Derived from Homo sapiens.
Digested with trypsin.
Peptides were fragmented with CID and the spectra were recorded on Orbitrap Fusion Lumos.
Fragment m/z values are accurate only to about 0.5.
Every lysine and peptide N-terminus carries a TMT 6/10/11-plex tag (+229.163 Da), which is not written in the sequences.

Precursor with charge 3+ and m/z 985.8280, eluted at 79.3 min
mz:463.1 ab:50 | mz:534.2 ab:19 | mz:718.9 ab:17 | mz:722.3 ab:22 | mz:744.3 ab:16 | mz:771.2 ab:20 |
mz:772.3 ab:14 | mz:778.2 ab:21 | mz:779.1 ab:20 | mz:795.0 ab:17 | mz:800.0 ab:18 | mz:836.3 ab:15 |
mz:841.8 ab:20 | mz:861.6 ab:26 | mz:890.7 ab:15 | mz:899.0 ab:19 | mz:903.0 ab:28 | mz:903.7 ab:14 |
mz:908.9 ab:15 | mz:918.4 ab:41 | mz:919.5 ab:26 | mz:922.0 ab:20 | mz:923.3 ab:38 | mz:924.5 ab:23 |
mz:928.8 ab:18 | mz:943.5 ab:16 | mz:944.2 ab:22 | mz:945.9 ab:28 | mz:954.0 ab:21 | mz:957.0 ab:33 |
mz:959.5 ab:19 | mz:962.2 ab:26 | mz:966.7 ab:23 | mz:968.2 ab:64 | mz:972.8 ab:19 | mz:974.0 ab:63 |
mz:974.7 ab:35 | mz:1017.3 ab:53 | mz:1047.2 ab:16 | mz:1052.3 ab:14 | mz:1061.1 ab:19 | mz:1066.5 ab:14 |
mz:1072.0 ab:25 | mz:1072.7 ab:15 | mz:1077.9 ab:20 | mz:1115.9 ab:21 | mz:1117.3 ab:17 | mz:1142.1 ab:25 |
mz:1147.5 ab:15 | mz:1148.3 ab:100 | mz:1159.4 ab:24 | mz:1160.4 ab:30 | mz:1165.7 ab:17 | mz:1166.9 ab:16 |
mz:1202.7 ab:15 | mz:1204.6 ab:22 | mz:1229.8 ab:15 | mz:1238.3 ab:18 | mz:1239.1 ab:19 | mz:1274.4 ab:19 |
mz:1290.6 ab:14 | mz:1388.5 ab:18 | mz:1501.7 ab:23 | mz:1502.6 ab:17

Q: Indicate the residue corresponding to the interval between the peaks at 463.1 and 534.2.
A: Observed difference: 71.1. Matching residue: alanine (A). Residue mass: 71.0.

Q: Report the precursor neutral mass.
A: 2954.462 Da, the result of (m/z minus 1.00728) times 3.

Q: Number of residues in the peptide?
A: 25 residues.

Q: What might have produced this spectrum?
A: GLDQQFAGLDLNSSDNQSGGSTASK, 99%

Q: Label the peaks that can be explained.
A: y2 (463.1) | y3 (534.2) | y13-H2O++ (718.9) | y5 (722.3) | b5 (771.2) | b13++ (795.0) | y7 (836.3) | y16++ (899.0) | b6 (918.4) | b6 13C (919.5) | y8 (923.3) | y8 13C (924.5) | b17++ (1017.3) | b9 (1159.4) | b24++ (1290.6) | b12 (1501.7) | b12 13C (1502.6)

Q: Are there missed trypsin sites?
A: Count: 0.

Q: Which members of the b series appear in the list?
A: b5, b6, b9, b12, b13, b17 and b24.

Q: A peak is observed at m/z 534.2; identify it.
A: At m/z 534.2: y3, corresponding to the last 3 residues (ASK), charge 1+.